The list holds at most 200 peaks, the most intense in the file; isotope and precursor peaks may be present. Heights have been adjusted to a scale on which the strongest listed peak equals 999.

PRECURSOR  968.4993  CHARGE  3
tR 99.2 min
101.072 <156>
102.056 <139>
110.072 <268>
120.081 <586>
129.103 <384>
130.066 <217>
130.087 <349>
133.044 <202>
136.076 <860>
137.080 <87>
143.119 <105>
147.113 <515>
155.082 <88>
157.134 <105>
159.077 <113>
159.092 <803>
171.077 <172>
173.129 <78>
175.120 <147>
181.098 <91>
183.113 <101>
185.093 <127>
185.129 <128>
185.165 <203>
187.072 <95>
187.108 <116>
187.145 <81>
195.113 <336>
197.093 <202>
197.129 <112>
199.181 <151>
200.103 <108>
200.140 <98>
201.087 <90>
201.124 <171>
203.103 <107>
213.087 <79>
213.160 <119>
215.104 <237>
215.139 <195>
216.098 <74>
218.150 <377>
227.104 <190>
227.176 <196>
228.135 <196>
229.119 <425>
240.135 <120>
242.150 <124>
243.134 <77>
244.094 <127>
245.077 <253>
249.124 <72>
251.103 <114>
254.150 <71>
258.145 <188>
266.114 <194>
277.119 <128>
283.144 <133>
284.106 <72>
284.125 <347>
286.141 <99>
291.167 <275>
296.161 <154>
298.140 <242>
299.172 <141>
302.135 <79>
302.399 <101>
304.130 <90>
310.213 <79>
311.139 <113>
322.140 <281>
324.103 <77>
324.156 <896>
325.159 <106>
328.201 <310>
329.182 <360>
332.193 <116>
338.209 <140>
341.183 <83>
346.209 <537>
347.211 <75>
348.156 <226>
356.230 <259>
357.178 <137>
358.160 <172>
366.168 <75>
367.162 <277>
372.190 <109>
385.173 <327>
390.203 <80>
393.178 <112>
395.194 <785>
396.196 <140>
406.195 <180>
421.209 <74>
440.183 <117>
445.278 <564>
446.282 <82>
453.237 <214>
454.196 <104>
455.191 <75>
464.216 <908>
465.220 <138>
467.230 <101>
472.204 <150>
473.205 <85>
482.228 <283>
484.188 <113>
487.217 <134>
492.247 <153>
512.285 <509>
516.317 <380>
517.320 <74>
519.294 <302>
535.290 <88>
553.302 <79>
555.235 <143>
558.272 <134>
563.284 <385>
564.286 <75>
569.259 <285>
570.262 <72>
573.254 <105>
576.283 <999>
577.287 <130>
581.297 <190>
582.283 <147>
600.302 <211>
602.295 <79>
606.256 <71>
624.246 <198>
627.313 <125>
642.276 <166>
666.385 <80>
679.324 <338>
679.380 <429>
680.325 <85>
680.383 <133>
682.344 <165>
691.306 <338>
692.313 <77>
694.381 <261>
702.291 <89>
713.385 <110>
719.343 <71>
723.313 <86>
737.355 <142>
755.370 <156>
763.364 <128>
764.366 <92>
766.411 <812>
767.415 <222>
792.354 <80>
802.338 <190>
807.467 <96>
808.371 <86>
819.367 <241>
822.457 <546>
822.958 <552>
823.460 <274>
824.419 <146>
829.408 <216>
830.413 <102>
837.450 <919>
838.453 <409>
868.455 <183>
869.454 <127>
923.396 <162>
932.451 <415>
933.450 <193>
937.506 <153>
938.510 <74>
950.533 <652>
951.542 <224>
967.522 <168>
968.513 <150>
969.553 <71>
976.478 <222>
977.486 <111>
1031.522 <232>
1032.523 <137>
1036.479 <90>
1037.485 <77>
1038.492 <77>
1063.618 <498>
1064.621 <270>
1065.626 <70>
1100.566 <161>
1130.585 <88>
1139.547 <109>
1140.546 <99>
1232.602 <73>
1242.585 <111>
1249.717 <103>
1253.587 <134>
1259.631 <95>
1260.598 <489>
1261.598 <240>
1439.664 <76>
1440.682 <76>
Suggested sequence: (-17.03)-QILDEK(+114.04)IYC(+57.02)PPEASVLLASYAVQAK (99%)
Mods: cyclisation to pyroglutamate on the N-terminus, a diglycine remnant of ubiquitin on K6 and carbamidomethylation on C9
Formula: C131H207N31O41S
Mass error: -0.9 ppm
Share of listed intensity explained: 47%
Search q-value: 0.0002
Protein: Merlin (NF2, P35240)
Position in protein: 125-149
Precursor neutral mass: 2902.476 Da
Stretches of unproven order: Q1-L3, P11-A13, S14-V15
Peak assignments: 101.072 immonium Q; 102.056 immonium E; 129.103 y1-H2O; 130.087 y1-NH3; 133.044 immonium C(cam); 136.076 immonium Y; 137.080 immonium Y isotope; 147.113 y1; 197.129 a2; 200.140 y2-H2O; 201.124 y2-NH3; 218.150 y2; 240.135 internal ASV-H2O; 258.145 internal ASV; 298.140 internal PEA; 299.172 internal AVQ; 304.130 internal ASY-H2O; 310.213 a3; 322.140 internal ASY; 324.156 internal PPE; 325.159 internal PPE isotope; 328.201 y3-H2O; 329.182 y3-NH3; 338.209 b3; 346.209 y3; 347.211 y3 isotope; 358.160 internal LDE; 385.173 internal PEAS; 393.178 internal ASYA; 395.194 internal PPEA; 396.196 internal PPEA isotope; 421.209 internal SYAV; 445.278 y4; 446.282 y4 isotope; 453.237 b4; 482.228 internal PPEAS; 484.188 internal C(+57.02)PPE; 487.217 internal DEK(+114.04); 516.317 y5; 517.320 y5 isotope; 519.294 internal K(+114.04)IY; 581.297 internal PPEASV; 582.283 b5; 600.302 internal LDEK(+114.04); 679.324 b10 2+; 679.380 y6; 680.383 y6 isotope; 719.343 b11-NH3 2+; 766.411 y7; 767.415 y7 isotope; 822.457 y16 2+; 822.958 y16 2+ isotope; 823.460 y16 2+ 2nd isotope; 824.419 b6; 837.450 y8; 838.453 y8 isotope; 937.506 b7; 938.510 b7 isotope; 950.533 y9; 951.542 y9 isotope; 1063.618 y10; 1064.621 y10 isotope; 1065.626 y10 2nd isotope; 1100.566 b8; 1232.602 a9; 1242.585 b9-H2O; 1249.717 y12; 1260.598 b9; 1261.598 b9 isotope
Apparently also in the isolation window: TTYFEIFTAGAGTGEVEVVIQDPM(+15.99)GQK, 3+, precursor 968.80. Ions: 203.103 b2; 332.193 y3; 366.168 b3; 576.283 y5; 642.276 b5; 691.306 y6; 819.367 y7; 932.451 y8; 1031.522 y9; 1130.585 y10; 1259.631 y11

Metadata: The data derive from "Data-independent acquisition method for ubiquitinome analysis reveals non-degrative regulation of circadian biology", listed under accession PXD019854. The sample was sourced from Homo sapiens. Sample conditions: strain: U2OS; material: cells; treatment: MG132 (proteasome inhibitor); dose: 10 µM; time: 4 h; medium: DMEM with 10% fetal bovine serum; extract: diGly (K-ε-GG) antibody enrichment; fraction: pool P1. The enzyme used for digestion was trypsin. Acquired on Q Exactive with HCD.